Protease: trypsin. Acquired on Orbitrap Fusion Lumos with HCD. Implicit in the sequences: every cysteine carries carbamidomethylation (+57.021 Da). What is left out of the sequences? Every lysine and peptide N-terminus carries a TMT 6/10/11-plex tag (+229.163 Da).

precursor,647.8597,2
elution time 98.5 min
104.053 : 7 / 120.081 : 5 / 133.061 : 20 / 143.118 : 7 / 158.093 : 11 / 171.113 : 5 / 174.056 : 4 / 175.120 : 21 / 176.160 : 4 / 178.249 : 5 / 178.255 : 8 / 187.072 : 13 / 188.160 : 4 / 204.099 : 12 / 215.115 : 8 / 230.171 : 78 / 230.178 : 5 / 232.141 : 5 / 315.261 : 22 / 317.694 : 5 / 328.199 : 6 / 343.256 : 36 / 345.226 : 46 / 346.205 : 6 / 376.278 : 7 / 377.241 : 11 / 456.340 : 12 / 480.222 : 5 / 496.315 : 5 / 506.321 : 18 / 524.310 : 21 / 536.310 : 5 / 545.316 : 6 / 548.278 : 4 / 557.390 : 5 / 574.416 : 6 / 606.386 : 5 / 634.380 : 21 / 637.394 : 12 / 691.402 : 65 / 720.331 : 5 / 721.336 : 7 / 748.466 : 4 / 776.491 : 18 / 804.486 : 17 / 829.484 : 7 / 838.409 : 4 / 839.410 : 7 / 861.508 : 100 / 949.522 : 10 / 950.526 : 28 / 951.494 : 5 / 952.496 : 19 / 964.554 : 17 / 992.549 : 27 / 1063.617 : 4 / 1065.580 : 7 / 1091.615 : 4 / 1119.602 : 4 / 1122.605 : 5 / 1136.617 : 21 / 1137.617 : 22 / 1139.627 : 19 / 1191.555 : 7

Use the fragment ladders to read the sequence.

The uncharged mass of the precursor at m/z 647.8597 (2+) is 1293.705 Da.

From the N-terminus, the b series, with one proton (1.007) as its origin:
b1 343.256: +342.249 = L/I with the terminal +229.16
b2 506.321: +163.065 = Y
b3 634.380: +128.059 = Q
b4 691.402: +57.022 = G
b5 804.486: +113.084 = L/I
b6 861.508: +57.022 = G
b7 992.549: +131.041 = M
b8 1091.615: +99.066 = V
Remainder from the last b ion to MH+ minus water: 185.09 = a gap, perhaps A + N, or G + Q

These steps get as far as LYQGLGMV[185.09 Da], leaving the gaps open. Any L could be I.

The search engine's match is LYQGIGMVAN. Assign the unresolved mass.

- AN: calculated 185.080, observed 185.09
Its calculated mass is 1293.695 Da, and the precursor gives 1293.705.

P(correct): 99%
Fragment ions: 104.053 is immonium M; 133.061 is y1; 187.072 is y2-NH3; 204.099 is y2; 230.171 is cleaved tag; 315.261 is a1; 343.256 is b1; 506.321 is b2; 606.386 is a3; 634.380 is b3; 691.402 is b4; 776.491 is a5; 804.486 is b5; 861.508 is b6; 964.554 is a7; 992.549 is b7; 1063.617 is a8; 1091.615 is b8